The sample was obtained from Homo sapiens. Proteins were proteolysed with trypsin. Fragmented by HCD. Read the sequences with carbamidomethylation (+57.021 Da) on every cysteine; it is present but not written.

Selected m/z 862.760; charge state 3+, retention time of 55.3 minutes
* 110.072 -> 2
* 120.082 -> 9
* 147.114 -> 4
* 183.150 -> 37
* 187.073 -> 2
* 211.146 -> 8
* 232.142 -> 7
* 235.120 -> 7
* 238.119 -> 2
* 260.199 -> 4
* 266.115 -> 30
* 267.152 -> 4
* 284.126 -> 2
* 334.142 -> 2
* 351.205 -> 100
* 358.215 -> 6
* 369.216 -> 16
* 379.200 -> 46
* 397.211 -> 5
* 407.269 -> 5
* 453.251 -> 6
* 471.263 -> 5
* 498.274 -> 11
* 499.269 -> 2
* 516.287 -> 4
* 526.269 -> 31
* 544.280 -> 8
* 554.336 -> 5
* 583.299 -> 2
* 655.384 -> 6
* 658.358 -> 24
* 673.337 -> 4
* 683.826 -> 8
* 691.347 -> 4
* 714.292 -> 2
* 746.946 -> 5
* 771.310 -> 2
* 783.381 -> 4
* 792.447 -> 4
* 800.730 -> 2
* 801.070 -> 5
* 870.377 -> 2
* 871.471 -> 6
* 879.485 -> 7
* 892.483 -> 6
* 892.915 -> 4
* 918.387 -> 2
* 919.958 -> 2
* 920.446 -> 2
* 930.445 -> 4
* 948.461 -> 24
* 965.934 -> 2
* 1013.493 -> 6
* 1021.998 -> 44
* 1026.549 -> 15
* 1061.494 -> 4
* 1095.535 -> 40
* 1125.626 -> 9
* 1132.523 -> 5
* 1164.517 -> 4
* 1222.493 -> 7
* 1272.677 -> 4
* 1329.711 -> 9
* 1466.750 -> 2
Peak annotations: 379.200 -> b4-H2O, 1021.998 -> y17^2, 1095.535 -> y18^2, 183.150 -> int PI-CO, 526.269 -> b5-H2O, 266.115 -> b3-H2O, 948.461 -> y16^2, 369.216 -> a4, 1026.549 -> y8, 1329.711 -> y11, 1125.626 -> y9, 120.082 -> imm F, 211.146 -> int PI, 544.280 -> b5, 879.485 -> y7, 655.384 -> y5, 358.215 -> int PIF, 1013.493 -> y17-NH3^2, 407.269 -> y3, 554.336 -> y4, 397.211 -> b4, 673.337 -> b6-H2O, 792.447 -> y6, 147.114 -> y1, 516.287 -> a5, 260.199 -> y2, 691.347 -> b6, 1272.677 -> y10, 284.126 -> b3, 1466.750 -> y12, 919.958 -> y15^2, 187.073 -> b2, 110.072 -> imm H
Match: EGPIFFGDEQHGFVFSHTFFIK [near certain, 99%]
Modified residues: none | Calculated monoisotopic mass: 2585.2379 Da | Intensity explained: 62% | Cleavages seen: 18 of 21 | Protein match: Folliculin (FLCN, Q8NFG4) | Location: 138-159 | Species: Homo sapiens | Neutral mass: 2585.258 Da